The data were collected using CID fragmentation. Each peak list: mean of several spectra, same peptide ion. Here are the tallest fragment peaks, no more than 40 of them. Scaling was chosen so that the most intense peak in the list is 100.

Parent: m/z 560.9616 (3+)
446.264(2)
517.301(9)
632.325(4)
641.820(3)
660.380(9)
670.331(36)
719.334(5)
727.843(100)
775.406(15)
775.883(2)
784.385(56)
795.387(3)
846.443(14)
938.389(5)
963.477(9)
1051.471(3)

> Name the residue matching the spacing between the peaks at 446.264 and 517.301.
The interval measures 71.037 and matches alanine (A), residue mass 71.037.

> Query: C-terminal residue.
That is arginine (R).

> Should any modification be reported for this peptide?
No, none to report.

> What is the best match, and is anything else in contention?
ILDGYRPAYDATAVR
Confidence: 99%

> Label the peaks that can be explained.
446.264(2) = y4
517.301(9) = y5
632.325(4) = y6
641.820(3) = y11^2
660.380(9) = n/a
670.331(36) = y12^2
719.334(5) = y13-NH3^2
727.843(100) = y13^2
775.406(15) = n/a
775.883(2) = n/a
784.385(56) = y14^2
795.387(3) = y7
846.443(14) = n/a
938.389(5) = n/a
963.477(9) = y9
1051.471(3) = n/a

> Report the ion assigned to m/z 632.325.
m/z 632.325 = y6; the last 6 residues (DATAVR), charge 1+.

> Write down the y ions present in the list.
y4, y5, y6, y7, y9, y11, y12, y13 and y14.

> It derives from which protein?
Glutamyl-tRNA(Gln) amidotransferase subunit A, chloroplastic/mitochondrial (GATA, B6U151), residues 137 to 151.

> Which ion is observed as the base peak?
That peak, m/z 727.843, is y13^2: the last 13 residues (DGYRPAYDATAVR), charge 2+.